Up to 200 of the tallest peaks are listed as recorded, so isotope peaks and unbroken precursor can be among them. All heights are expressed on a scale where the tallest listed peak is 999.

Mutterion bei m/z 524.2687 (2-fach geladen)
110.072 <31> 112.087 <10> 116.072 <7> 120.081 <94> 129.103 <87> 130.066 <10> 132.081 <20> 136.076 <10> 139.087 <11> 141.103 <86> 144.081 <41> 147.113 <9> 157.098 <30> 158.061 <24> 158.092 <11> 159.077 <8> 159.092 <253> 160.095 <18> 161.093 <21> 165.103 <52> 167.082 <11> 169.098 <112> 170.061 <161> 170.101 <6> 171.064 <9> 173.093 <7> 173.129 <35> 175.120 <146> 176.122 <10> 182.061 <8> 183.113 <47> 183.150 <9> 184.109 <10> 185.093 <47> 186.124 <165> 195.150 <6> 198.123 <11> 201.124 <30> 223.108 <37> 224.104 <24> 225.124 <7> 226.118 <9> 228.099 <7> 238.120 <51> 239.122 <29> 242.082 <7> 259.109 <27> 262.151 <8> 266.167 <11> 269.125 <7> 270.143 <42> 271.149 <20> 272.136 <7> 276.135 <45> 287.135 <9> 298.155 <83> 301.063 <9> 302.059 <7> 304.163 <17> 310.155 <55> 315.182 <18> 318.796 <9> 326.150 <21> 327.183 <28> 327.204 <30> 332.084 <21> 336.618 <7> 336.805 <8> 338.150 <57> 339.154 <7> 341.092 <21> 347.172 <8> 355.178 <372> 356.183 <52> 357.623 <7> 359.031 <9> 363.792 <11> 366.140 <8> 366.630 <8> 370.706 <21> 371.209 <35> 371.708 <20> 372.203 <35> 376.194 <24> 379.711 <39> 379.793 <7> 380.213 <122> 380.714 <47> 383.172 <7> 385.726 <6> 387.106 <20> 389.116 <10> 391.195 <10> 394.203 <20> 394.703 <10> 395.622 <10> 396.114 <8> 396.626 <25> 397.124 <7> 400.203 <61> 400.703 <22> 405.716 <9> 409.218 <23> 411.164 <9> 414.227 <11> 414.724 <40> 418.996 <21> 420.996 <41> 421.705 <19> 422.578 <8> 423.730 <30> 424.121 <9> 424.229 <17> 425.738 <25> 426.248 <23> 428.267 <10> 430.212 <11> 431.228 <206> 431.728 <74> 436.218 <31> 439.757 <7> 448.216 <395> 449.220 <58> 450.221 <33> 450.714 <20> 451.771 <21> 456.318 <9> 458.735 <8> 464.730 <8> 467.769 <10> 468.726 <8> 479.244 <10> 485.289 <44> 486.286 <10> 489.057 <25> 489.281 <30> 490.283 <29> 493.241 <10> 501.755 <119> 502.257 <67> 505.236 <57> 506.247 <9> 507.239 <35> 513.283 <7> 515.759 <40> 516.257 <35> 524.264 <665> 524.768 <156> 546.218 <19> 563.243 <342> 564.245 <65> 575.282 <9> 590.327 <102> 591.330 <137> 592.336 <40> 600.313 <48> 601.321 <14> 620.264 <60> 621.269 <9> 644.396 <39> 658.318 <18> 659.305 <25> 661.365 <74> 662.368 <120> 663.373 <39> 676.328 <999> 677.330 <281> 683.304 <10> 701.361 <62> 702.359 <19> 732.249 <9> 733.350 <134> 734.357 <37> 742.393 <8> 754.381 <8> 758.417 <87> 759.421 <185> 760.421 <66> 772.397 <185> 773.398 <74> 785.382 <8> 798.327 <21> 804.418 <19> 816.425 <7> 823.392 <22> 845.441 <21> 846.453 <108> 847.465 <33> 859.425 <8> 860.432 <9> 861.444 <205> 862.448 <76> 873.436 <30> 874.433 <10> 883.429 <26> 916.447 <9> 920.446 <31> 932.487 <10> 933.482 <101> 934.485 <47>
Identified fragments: 175.120 y1 +R | 304.163 y2 +E | 391.195 y3 +S | 448.216 y4 +G | 563.243 y5 +D | 676.328 y6 +I | 861.444 y7 +K[+57.0215] | 431.228 y7^2 | 372.203 b2 +WK[+57.0215] | 485.289 b3 +I | 600.313 b4 +D | 158.092 y1-NH3 | 287.135 y2-NH3 | 546.218 y5-NH3 | 658.318 y6-H2O | 659.305 y6-NH3 | 355.178 b2-NH3 | 524.264 p^2 | 112.087 Imm-R-NH3 | 159.092 Imm-W | 160.095 Imm-W 13C | 176.122 y1 13C | 356.183 b2-NH3 13C | 431.728 y7^2 13C | 449.220 y4 13C | 450.221 y4 13C2 | 524.768 p^2 13C | 564.245 y5 13C | 601.321 b4 13C | 677.330 y6 13C | 862.448 y7 13C
What it could be:
1) WK[+57.0215]IDGSER 0.75

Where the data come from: Digestion was done with trypsin. Acquired on Orbitrap Fusion Lumos with HCD.